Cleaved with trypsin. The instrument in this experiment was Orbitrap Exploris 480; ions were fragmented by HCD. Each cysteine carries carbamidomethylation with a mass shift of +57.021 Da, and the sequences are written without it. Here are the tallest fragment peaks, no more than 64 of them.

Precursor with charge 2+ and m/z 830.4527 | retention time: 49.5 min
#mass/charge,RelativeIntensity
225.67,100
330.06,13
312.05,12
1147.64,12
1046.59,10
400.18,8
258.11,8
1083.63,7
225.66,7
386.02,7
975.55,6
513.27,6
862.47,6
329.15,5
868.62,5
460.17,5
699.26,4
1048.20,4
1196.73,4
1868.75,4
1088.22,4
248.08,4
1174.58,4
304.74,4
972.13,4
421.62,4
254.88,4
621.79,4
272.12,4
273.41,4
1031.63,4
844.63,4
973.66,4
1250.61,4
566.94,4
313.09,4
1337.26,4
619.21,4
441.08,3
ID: GAEAALTALEM[Oxidation]INVLK
Confidence: strong
Modified residues: oxidation on M11 | Cleavages seen: 7 of 15 | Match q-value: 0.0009 | Observed mass: 1658.891 Da | Order not fixed by the main ion series: G1-E3, E10-K16
Ion assignments: 862.47 y7 | 975.55 y8 | 1046.59 y9 | 1147.64 y10 | 258.11 b3 | 329.15 b4 | 400.18 b5 | 513.27 b6 | 1196.73 y11-CH4SO